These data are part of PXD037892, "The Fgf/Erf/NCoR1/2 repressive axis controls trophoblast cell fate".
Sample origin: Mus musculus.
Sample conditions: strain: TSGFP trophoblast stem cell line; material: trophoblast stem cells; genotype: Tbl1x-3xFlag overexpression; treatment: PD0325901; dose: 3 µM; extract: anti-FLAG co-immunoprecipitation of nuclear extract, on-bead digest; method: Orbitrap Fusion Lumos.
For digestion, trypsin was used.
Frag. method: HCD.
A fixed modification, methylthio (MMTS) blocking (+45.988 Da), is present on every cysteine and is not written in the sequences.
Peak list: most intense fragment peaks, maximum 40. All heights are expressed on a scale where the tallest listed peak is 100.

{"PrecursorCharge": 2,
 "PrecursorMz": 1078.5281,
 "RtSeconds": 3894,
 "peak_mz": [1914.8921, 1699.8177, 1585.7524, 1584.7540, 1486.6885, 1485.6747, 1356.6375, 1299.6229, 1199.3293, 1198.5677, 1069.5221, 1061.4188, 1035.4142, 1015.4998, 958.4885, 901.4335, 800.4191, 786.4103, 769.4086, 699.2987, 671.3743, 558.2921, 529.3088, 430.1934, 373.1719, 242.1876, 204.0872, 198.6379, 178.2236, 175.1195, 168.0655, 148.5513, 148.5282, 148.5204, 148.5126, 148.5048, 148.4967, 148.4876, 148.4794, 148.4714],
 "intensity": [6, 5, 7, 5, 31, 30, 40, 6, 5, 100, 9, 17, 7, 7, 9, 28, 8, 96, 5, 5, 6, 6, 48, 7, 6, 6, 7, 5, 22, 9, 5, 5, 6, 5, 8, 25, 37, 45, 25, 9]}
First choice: IKSENVEGTPAEDGAEPGSLR (99%)
Modified residues: none
Elemental formula: C89H146N26O36
Calculated monoisotopic mass: 2155.0393 Da
Precursor error: +1.1 ppm
Share of listed intensity explained: 63%
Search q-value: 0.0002
Source protein: DNA topoisomerase 2-alpha (Top2a, Q01320)
Residues: 1237-1257
Precursor neutral mass: 2155.042 Da
Assignments: 175.12 -> y1, 529.31 -> y5, 786.41 -> y8, 901.43 -> y9, 1198.57 -> y12, 1299.62 -> y13, 1356.64 -> y14, 1485.67 -> y15, 1584.75 -> y16, 1914.89 -> y19, 242.19 -> b2, 671.37 -> b6, 800.42 -> b7, 958.49 -> b9, 1069.52 -> precursor-H2O^2+, 430.19 -> int. SENV, 1486.69 -> y15 isotope, 1585.75 -> y16 isotope